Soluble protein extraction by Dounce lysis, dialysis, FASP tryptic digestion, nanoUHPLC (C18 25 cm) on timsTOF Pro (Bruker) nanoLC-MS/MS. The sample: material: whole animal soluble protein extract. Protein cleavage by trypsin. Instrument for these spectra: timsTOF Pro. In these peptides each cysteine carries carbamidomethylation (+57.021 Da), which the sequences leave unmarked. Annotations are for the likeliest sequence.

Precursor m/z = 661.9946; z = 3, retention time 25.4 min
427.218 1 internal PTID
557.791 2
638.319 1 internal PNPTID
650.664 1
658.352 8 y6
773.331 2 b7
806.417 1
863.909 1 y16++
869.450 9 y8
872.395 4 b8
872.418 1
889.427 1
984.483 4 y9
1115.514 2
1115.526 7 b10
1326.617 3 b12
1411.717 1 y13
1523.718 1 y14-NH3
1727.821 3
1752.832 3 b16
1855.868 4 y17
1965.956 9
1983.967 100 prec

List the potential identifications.
- KEDAEEAVKDPNPTIDGR, probability 0.99